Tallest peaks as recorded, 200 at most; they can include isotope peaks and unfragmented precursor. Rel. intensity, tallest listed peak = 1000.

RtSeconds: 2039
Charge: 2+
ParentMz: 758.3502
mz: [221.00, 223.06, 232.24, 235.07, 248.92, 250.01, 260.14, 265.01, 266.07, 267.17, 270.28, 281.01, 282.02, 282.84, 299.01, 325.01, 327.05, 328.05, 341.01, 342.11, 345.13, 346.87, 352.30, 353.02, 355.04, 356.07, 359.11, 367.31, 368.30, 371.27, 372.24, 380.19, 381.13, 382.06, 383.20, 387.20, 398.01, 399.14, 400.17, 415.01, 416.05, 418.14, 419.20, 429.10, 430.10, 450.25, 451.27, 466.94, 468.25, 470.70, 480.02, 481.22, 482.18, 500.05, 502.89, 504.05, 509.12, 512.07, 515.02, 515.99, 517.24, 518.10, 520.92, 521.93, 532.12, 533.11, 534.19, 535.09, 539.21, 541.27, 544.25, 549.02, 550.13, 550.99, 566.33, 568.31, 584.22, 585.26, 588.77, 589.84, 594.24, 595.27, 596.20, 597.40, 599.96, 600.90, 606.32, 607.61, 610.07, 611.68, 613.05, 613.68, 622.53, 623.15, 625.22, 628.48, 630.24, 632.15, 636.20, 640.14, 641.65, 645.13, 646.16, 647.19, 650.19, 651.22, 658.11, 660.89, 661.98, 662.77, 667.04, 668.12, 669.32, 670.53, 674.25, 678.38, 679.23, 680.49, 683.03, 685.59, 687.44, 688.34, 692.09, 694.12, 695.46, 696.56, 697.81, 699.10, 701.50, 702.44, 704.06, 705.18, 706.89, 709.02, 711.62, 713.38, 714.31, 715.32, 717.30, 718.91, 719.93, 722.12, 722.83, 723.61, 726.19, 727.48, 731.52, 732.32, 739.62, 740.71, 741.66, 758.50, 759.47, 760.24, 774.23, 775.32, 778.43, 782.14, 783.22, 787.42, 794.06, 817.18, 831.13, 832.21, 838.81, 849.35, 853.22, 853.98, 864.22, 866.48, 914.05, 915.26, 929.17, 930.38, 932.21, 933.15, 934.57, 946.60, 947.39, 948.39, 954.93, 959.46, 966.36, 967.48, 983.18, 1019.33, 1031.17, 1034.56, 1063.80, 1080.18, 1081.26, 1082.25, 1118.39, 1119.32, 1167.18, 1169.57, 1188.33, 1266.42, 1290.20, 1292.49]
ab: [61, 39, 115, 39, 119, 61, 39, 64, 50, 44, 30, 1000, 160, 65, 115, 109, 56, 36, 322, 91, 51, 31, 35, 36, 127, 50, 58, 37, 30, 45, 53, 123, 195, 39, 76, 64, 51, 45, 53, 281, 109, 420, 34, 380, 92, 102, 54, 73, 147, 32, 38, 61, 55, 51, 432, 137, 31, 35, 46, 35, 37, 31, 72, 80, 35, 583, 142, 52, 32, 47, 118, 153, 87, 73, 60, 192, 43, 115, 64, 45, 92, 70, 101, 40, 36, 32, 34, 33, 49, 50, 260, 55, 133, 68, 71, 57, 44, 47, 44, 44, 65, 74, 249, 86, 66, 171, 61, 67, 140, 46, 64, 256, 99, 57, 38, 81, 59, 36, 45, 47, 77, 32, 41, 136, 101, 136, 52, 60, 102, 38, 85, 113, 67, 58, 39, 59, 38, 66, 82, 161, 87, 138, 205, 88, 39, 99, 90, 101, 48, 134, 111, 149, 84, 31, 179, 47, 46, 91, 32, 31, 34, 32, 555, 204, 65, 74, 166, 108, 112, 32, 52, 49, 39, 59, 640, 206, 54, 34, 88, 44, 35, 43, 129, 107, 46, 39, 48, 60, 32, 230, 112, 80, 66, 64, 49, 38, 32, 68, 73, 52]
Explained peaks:
418.14 → y4
533.11 → y5 +N[Deamidated]
646.16 → y6 +I
717.30 → y7 +A
774.23 → y8 +G
831.13 → y9 +G
932.21 → y10 +T
1118.39 → y12 +SV
398.01 → b4
584.22 → b6 +SV
265.01 → b3-H2O
668.12 → b7-NH3
853.22 → b10-NH3
966.36 → b11-NH3
1266.42 → b14-H2O
419.20 → y4 iso1
534.19 → y5 iso1
647.19 → y6 iso1
669.32 → b7-NH3 iso1
775.32 → y8 iso1
832.21 → y9 iso1
933.15 → y10 iso1
Proposed sequence: QPGDSVTGGAIN[Deamidated]GEGR (firm)
Elemental formula: C60H98N20O26 | Precursor error: -6.8 ppm | Intensity explained: 23% | Backbone bonds with an ion: 8 of 15 | Protein match: P-type Cu(+) transporter (cadA-II, Q88QA8) | Taxon: Pseudomonas putida | Observed mass: 1514.686 Da | Order not fixed by the main ion series: Q1-D4, S5-V6, G13-R16

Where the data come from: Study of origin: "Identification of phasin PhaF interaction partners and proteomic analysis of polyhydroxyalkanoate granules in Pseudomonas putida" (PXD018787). organism=Pseudomonas putida KT2440. The protein sample was treated with trypsin for digestion. Instrument and fragmentation method: LTQ Orbitrap Velos, CID. Low-resolution MS/MS; allow 0.5 m/z on fragment masses.